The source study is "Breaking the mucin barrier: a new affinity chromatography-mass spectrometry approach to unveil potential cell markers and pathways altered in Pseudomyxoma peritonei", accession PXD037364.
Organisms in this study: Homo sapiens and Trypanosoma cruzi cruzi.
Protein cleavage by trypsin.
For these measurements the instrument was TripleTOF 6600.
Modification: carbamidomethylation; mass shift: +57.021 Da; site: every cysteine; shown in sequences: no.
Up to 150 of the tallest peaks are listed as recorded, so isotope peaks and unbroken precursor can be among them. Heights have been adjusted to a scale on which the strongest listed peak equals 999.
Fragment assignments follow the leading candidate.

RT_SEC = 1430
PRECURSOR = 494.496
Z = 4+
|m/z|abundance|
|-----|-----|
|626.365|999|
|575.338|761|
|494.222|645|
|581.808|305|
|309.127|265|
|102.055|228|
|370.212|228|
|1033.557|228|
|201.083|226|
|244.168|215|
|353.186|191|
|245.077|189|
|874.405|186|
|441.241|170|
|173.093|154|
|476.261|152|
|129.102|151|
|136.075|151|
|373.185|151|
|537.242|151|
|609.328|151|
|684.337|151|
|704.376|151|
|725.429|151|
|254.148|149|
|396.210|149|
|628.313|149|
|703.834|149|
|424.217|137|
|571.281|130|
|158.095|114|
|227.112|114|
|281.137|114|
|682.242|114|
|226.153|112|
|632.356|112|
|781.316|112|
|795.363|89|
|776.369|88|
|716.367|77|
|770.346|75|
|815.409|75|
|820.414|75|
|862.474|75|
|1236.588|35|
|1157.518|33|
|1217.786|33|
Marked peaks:
y(2) 244.168
y(5) 626.365
y(6) 725.429
y(7) 862.474
y(10) 1033.557
y(11) 2+ 581.808
y(13) 2+ 703.834
b(3) 370.212
b(4) 441.241
b(6) 684.337
y(1)-H2O 129.102
y(5)-NH3 609.328
b(3)-NH3 353.186
b(4)-NH3 424.217
b(7)-H2O 795.363
DE internal 245.077
immonium E 102.055
Call: QLQAQDEEGGGHVPERPK (prob. 99%)
Formula: C82H131N27O30; Theoretical neutral mass: 1973.9555 Da; Backbone bonds with an ion: 10 of 17; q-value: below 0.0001; Taxon: Homo sapiens; Precursor neutral mass: 1973.955 Da